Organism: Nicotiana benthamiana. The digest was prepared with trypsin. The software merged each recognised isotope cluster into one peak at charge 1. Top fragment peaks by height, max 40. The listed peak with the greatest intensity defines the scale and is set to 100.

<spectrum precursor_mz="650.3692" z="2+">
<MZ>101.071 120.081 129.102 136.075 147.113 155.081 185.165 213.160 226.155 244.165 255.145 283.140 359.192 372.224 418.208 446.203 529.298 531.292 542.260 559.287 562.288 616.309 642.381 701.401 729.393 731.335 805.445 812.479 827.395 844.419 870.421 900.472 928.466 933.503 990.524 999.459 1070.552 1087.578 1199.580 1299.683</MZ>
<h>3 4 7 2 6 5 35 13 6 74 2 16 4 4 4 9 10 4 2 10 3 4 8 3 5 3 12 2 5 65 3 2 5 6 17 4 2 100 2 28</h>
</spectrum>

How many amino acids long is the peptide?
12 residues.

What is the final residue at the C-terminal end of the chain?
Lysine, symbol K.

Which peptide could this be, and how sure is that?
IVPGQYLGIDPK
Estimated confidence: very high
Not ruled out: none in contention

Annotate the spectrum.
101.071: imm Q
129.102: y1-H2O
136.075: imm Y
147.113: y1
155.081: PG internal
185.165: a2
213.160: b2
226.155: y2-H2O
244.165: y2
283.140: PGQ internal
359.192: y3
446.203: PGQY internal
529.298: y5
559.287: PGQYL internal
616.309: PGQYLG internal
642.381: y6
805.445: y7
933.503: y8
990.524: y9
1070.552: y10-NH3
1087.578: y10